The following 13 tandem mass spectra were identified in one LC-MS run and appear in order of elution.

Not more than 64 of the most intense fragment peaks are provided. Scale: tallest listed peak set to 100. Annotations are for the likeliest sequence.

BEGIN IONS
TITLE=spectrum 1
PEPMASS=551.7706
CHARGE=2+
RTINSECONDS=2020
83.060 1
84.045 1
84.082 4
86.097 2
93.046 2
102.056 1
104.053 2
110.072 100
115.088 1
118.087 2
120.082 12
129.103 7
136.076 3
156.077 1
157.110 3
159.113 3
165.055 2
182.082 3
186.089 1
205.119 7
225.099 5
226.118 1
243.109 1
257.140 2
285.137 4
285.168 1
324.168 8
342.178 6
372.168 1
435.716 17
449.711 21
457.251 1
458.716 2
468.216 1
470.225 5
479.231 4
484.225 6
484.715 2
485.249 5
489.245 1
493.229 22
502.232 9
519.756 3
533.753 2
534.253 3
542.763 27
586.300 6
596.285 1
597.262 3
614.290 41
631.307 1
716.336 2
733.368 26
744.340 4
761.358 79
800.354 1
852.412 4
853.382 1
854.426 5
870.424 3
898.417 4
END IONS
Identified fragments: 118.087 = y1, 205.119 = y2, 342.178 = y3, 489.245 = y4, 285.168 = b2, 485.249 = b4, 614.290 = b5, 761.358 = b6, 898.417 = b7, 449.711 = b7^2, 493.229 = b8^2, 324.168 = y3-H2O, 800.354 = y7-H2O, 468.216 = b4-NH3, 596.285 = b5-H2O, 597.262 = b5-NH3, 744.340 = b6-NH3, 484.225 = b8-H2O^2, 484.715 = b8-NH3^2, 457.251 = a4, 586.300 = a5, 733.368 = a6, 870.424 = a7, 542.763 = precursor-H2O^2, 225.099 = internal HS, 257.140 = internal FH-CO, 285.137 = internal FH, 372.168 = internal FHS, 84.045 = imm E-H2O, 102.056 = imm E, 110.072 = imm H, 120.082 = imm F
ID: RQAEEFHSV, probability 99%
Molecular formula: C47H71N15O16
Bond coverage: 6 of 8
Protein match: Dystonin (DST, Q03001)
Location: 6922-6930
Organism: Homo sapiens

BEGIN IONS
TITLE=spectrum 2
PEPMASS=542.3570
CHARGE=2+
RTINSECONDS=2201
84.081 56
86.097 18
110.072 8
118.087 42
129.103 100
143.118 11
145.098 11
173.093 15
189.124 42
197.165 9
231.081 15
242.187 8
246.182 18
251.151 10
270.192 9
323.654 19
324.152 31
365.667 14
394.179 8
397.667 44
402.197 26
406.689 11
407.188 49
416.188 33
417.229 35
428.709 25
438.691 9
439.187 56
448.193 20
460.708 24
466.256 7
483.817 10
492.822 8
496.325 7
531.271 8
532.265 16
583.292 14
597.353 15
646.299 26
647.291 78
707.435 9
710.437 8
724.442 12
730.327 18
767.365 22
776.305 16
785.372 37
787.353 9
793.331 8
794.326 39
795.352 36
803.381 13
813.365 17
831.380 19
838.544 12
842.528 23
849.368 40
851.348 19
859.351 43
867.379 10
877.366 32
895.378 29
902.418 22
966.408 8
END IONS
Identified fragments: 118.087 = y1, 246.182 = y2, 496.325 = y4, 842.528 = y7, 242.187 = b2, 483.817 = b8^2, 707.435 = b6-H2O, 84.081 = imm K-NH3, 86.097 = imm L/I, 110.072 = imm H
ID: KLFAKHIKV, probability 90%
Molecular formula: C53H90N14O10
Bond coverage: 4 of 8
Protein match: Protein CMSS1 (CMSS1, Q9BQ75)
Location: 186-194
Organism: Homo sapiens

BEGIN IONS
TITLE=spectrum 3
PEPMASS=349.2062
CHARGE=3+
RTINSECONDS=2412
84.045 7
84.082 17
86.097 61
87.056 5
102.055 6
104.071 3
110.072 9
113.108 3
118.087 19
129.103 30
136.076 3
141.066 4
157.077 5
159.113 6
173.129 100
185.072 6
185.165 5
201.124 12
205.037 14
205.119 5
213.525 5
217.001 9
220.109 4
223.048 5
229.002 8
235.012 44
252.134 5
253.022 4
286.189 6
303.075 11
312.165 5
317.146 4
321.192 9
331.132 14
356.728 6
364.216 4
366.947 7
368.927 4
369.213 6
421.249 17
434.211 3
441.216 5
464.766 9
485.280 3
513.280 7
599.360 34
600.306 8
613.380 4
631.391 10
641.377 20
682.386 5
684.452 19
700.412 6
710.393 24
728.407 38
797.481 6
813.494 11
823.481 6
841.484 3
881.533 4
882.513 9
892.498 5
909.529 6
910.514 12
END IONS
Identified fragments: 118.087 = y1, 205.119 = y2, 201.124 = b2, 599.360 = b5, 356.728 = b6^2, 841.484 = b7, 421.249 = b7^2, 464.766 = b8^2, 823.481 = b7-H2O, 910.514 = b8-H2O, 173.129 = a2, 813.494 = a7, 513.280 = internal NRIE, 84.045 = imm E-H2O, 84.082 = imm K-NH3, 86.097 = imm L/I, 87.056 = imm N, 102.055 = imm E
ID: SLKNRIESV, probability 98%
Molecular formula: C44H80N14O15
Bond coverage: 5 of 8
Protein match: Rho GTPase-activating protein 11A (ARHGAP11A, Q6P4F7)
Location: 469-477
Organism: Homo sapiens

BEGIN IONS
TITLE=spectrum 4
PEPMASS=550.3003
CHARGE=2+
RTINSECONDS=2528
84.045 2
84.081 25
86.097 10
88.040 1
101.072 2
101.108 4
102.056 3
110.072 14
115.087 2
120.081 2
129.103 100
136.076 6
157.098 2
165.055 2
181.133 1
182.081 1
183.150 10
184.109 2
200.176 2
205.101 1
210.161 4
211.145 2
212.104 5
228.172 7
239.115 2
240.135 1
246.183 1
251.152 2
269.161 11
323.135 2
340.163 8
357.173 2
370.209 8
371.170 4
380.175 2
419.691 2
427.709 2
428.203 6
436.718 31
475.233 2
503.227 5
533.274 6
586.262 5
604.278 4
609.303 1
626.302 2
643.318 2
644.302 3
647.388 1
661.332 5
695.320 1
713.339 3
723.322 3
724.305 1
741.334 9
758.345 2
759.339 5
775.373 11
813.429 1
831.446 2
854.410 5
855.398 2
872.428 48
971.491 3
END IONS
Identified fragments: 269.161 = y2, 370.209 = y3, 533.274 = y4, 661.332 = y5, 775.373 = y6, 872.428 = y7, 436.718 = y7^2, 971.491 = y8, 228.172 = b2, 831.446 = b7, 251.152 = y2-H2O, 643.318 = y5-H2O, 644.302 = y5-NH3, 758.345 = y6-NH3, 854.410 = y7-H2O, 855.398 = y7-NH3, 427.709 = y7-H2O^2, 428.203 = y7-NH3^2, 210.161 = b2-H2O, 211.145 = b2-NH3, 813.429 = b7-H2O, 101.108 = a1, 200.176 = a2, 184.109 = internal PN-CO, 212.104 = internal PN, 239.115 = internal TH, 340.163 = internal PNQ, 503.227 = internal PNQY, 604.278 = internal PNQYT, 741.334 = internal PNQYTH, 84.045 = imm Q-NH3, 84.081 = imm K-NH3, 86.097 = imm L/I, 101.072 = imm Q, 110.072 = imm H, 136.076 = imm Y
ID: KVPNQYTHL, probability 99%
Molecular formula: C50H78N14O14
Bond coverage: 7 of 8
Protein match: Rab3 GTPase-activating protein catalytic subunit (RAB3GAP1, Q15042)
Location: 197-205
Organism: Homo sapiens

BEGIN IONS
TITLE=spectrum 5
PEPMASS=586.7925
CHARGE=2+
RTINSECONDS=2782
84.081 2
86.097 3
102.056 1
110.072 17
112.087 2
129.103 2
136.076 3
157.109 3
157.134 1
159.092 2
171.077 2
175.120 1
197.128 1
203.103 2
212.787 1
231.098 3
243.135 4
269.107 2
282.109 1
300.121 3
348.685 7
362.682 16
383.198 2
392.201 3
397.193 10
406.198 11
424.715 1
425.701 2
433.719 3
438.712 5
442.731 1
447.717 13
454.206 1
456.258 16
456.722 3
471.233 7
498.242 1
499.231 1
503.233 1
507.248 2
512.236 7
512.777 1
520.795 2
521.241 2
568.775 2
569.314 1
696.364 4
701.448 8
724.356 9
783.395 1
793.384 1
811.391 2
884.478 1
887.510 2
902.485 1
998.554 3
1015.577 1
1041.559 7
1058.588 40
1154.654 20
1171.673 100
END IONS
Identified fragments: 456.258 = b4, 724.356 = b6, 362.682 = b6^2, 811.391 = b7, 406.198 = b7^2, 456.722 = b8^2, 521.241 = b9^2, 243.135 = y2-H2O, 793.384 = b7-H2O, 397.193 = b7-H2O^2, 447.717 = b8-H2O^2, 512.236 = b9-H2O^2, 696.364 = a6, 783.395 = a7, 86.097 = imm L/I, 102.056 = imm E, 110.072 = imm H, 112.087 = imm R-NH3
ID: RLADMHSTEI, probability 95%
Molecular formula: C48H81N15O17S
Bond coverage: 5 of 9
Protein match: Nuclear pore complex protein Nup155 (NUP155, O75694)
Location: 1100-1109
Organism: Homo sapiens
Likely interfering peptide: RQADKVWRL [z=2] - 471.233 = b4, 701.448 = y5, 884.478 = b7, 887.510 = y7, 1015.577 = y8

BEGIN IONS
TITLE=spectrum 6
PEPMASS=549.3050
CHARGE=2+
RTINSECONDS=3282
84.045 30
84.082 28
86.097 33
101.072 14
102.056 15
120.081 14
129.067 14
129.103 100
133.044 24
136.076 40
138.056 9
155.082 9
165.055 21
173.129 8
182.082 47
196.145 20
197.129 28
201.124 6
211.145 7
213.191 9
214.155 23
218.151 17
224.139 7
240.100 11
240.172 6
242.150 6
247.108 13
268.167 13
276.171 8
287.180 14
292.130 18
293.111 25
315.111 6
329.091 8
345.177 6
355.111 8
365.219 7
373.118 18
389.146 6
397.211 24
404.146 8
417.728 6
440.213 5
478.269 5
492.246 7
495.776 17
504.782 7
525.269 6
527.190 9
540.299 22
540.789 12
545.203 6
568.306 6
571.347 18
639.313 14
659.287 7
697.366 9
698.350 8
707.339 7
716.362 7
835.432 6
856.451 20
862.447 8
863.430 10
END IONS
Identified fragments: 218.151 = y2, 365.219 = y3, 856.451 = y7, 242.150 = b2, 504.782 = b8^2, 201.124 = y2-NH3, 224.139 = b2-H2O, 440.213 = b4-H2O, 568.306 = b5-H2O, 716.362 = b6-NH3, 862.447 = b7-H2O, 863.430 = b7-NH3, 495.776 = b8-H2O^2, 101.072 = a1, 214.155 = a2, 540.299 = precursor-H2O^2, 540.789 = precursor-NH3^2, 345.177 = internal SEK, 492.246 = internal SEKF, 84.045 = imm E-H2O, 84.082 = imm K-NH3, 86.097 = imm L/I, 102.056 = imm E, 120.081 = imm F
ID: QLSEKFFKA, probability 98%
Molecular formula: C52H80N12O14
Bond coverage: 4 of 8
Protein match: DNA topoisomerase 2-beta (TOP2B, Q02880)
Location: 414-422
Organism: Homo sapiens

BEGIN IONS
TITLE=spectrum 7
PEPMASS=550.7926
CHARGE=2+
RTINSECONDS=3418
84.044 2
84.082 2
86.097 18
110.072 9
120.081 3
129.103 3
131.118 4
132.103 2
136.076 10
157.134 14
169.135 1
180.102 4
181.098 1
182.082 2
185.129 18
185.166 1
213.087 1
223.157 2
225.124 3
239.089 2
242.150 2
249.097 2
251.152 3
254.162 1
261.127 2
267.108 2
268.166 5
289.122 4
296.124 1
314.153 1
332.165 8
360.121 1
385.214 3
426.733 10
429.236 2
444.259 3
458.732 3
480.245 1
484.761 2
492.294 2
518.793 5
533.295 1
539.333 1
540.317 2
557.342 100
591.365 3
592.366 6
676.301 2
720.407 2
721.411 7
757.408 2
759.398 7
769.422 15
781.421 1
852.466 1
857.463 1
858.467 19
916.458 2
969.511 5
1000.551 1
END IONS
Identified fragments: 132.103 = y1, 557.342 = y5, 769.422 = y7, 385.214 = y7^2, 916.458 = y8, 458.732 = y8^2, 185.129 = b2, 332.165 = b3, 539.333 = y5-H2O, 540.317 = y5-NH3, 426.733 = y8-CH4SO^2, 268.166 = b3-CH4SO, 314.153 = b3-H2O, 480.245 = b5-CH4SO, 157.134 = a2, 518.793 = precursor-CH4SO^2, 213.087 = internal PD, 254.162 = internal PR, 261.127 = internal LM(+15.99), 360.121 = internal M(+15.99)PD, 86.097 = imm L/I
ID: ALM(+15.99)PDPRATI, probability 90%
Molecular formula: C47H81N13O15S
Bond coverage: 4 of 9
Protein match: L-fucose dehydrogenase (HSD17B14, Q9BPX1)
Location: 197-206
Organism: Homo sapiens

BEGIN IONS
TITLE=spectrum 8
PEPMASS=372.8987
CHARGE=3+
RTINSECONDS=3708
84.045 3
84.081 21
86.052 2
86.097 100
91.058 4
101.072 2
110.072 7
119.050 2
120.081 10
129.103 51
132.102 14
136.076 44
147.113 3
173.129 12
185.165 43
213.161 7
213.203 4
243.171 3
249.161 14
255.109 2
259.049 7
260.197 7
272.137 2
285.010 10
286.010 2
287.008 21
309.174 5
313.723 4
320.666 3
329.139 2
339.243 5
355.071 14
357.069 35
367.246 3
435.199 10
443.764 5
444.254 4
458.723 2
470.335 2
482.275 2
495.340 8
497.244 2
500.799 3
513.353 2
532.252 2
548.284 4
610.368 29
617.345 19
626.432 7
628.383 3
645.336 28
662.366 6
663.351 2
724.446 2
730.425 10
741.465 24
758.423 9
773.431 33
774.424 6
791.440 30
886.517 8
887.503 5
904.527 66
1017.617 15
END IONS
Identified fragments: 132.102 = y1, 260.197 = y2, 470.335 = y4, 626.432 = y5, 313.723 = y5^2, 741.465 = y6, 904.527 = y7, 1017.617 = y8, 213.161 = b2, 243.171 = y2-NH3, 724.446 = y6-NH3, 886.517 = y7-H2O, 887.503 = y7-NH3, 443.764 = y7-H2O^2, 444.254 = y7-NH3^2, 500.799 = y8-NH3^2, 185.165 = a2, 272.137 = internal DR, 339.243 = internal PLK, 367.246 = internal RPL, 435.199 = internal YDR, 482.275 = internal DRPL, 495.340 = internal RPLK, 532.252 = internal YDRP, 548.284 = internal LYDR, 84.081 = imm K-NH3, 86.097 = imm L/I, 136.076 = imm Y
ID: VLYDRPLKI, probability 99%
Molecular formula: C53H89N13O13
Bond coverage: 7 of 8
Protein match: RNA-binding protein 15 (RBM15, Q96T37)
Location: 239-247
Organism: Homo sapiens

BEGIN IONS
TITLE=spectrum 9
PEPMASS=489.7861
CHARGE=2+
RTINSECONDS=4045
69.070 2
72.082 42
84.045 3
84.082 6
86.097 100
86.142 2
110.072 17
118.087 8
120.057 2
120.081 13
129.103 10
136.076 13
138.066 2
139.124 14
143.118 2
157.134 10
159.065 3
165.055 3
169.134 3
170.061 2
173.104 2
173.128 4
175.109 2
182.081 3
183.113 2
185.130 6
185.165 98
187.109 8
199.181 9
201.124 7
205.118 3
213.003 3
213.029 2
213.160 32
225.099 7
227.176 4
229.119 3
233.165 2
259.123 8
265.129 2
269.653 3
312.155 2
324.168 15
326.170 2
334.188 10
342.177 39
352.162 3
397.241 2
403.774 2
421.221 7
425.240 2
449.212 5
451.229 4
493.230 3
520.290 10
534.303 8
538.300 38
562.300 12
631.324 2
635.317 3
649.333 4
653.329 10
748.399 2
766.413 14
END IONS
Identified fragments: 118.087 = y1, 205.118 = y2, 342.177 = y3, 538.300 = y5, 269.653 = y5^2, 653.329 = y6, 766.413 = y7, 213.160 = b2, 187.109 = y2-H2O, 324.168 = y3-H2O, 520.290 = y5-H2O, 635.317 = y6-H2O, 748.399 = y7-H2O, 185.165 = a2, 199.181 = internal IL-CO, 201.124 = internal LD-CO, 225.099 = internal HS, 227.176 = internal IL, 229.119 = internal LD, 312.155 = internal DPV, 326.170 = internal LDP, 334.188 = internal PVH, 421.221 = internal PVHS, 425.240 = internal LDPV, 449.212 = internal DPVH, 72.082 = imm V, 86.097 = imm L/I, 110.072 = imm H
ID: VILDPVHSV, probability 99%
Molecular formula: C45H75N11O13
Bond coverage: 6 of 8

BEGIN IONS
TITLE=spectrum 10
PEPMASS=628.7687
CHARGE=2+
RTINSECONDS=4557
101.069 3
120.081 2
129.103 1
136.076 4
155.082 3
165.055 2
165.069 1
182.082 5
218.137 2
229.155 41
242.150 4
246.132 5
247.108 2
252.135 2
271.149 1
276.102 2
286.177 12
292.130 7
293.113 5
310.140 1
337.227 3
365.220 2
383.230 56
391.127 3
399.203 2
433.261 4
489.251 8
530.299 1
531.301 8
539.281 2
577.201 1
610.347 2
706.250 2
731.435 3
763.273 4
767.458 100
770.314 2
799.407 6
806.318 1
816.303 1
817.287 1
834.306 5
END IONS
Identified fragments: 182.082 = y1, 310.140 = y2, 276.102 = b2, 391.127 = b3, 577.201 = b4, 706.250 = b5, 763.273 = b6, 834.306 = b7, 292.130 = y2-H2O, 293.113 = y2-NH3, 770.314 = b7-CH4SO, 816.303 = b7-H2O, 817.287 = b7-NH3, 806.318 = a7, 136.076 = imm Y
ID: M(+15.99)QDWEGALQY, probability 90%
Molecular formula: C55H77N13O19S
Bond coverage: 8 of 9
Protein match: N-lysine methyltransferase SMYD2 (SMYD2, Q9NRG4)
Location: 353-362
Organism: Homo sapiens

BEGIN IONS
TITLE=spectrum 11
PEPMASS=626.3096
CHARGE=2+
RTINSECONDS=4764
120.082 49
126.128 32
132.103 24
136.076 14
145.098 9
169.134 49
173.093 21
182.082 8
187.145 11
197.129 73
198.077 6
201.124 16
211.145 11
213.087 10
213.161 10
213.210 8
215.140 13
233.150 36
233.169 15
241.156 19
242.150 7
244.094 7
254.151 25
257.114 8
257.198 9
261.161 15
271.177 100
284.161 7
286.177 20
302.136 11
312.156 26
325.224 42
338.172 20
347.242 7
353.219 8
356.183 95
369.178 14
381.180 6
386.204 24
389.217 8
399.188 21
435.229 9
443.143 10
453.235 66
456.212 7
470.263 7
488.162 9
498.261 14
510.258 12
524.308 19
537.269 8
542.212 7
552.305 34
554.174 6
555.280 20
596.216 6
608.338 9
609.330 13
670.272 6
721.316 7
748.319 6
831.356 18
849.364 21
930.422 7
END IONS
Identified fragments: 132.103 = y1, 233.150 = y2, 261.161 = b2, 389.217 = b3, 748.319 = b6, 849.364 = b7, 215.140 = y2-H2O, 286.177 = y3-H2O, 831.356 = b7-H2O, 930.422 = b8-H2O, 233.169 = a2, 120.082 = imm F
ID: FLQDEDTVATL, probability 99%
Molecular formula: C55H86N12O21
Bond coverage: 6 of 10
Protein match: 2',3'-cyclic-nucleotide 3'-phosphodiesterase (CNP, P09543)
Location: 36-46
Organism: Homo sapiens

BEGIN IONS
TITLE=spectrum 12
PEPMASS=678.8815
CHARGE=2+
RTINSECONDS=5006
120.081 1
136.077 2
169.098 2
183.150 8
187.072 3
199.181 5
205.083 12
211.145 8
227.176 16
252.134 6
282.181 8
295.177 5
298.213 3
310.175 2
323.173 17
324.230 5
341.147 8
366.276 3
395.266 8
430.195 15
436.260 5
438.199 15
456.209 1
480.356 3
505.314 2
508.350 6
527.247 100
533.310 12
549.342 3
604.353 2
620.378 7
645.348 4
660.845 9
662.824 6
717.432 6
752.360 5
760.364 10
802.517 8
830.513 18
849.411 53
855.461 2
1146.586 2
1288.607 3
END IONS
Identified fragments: 205.083 = y2, 430.195 = y5, 527.247 = y6, 752.360 = y9, 849.411 = y10, 227.176 = b2, 298.213 = b3, 395.266 = b4, 508.350 = b5, 830.513 = b9, 187.072 = y2-H2O, 199.181 = a2, 480.356 = a5, 802.517 = a9, 169.098 = internal AP, 183.150 = internal PL-CO, 211.145 = internal PL, 252.134 = internal PPG, 282.181 = internal LAP, 323.173 = internal PPGA, 341.147 = internal PGAD, 438.199 = internal PPGAD, 533.310 = internal PLPPGA
ID: LLAPLPPGAPPGADA, probability 99%
Molecular formula: C63H101N15O18
Bond coverage: 8 of 14
Protein match: Procollagen galactosyltransferase 1 (COLGALT1, Q8NBJ5)
Location: 22-36
Organism: Homo sapiens

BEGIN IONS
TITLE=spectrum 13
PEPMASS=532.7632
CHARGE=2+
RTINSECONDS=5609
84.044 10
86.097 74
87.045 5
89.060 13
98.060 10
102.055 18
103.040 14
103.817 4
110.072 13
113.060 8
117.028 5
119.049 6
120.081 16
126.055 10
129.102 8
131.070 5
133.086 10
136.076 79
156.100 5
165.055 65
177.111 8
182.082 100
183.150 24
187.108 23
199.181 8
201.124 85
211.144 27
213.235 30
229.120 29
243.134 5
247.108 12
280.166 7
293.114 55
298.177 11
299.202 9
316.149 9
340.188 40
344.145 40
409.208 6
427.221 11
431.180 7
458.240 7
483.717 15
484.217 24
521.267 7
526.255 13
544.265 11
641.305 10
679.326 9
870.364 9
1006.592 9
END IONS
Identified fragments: 182.082 = y1, 521.267 = y4, 229.120 = b2, 344.145 = b3, 544.265 = b5, 641.305 = b6, 293.114 = y2-H2O, 526.255 = b5-H2O, 201.124 = a2, 316.149 = a3, 183.150 = internal PL-CO, 211.144 = internal PL, 243.134 = internal LE, 280.166 = internal LSP-H2O, 298.177 = internal LSP, 340.188 = internal PLE, 427.221 = internal SPLE, 84.044 = imm E-H2O, 86.097 = imm L/I, 102.055 = imm E, 136.076 = imm Y
ID: DLDLSPLEY, probability 98%
Molecular formula: C48H73N9O18
Bond coverage: 5 of 8
Protein match: ATP-binding cassette sub-family F member 2 (ABCF2, Q9UG63)
Location: 474-482
Organism: Homo sapiens

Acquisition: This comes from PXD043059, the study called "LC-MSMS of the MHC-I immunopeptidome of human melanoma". Organism: Homo sapiens. Recorded for this sample: extract: MHC class I immunoprecipitated peptides. Measurement was carried out with no protease digestion. MS/MS acquired on orbitrap.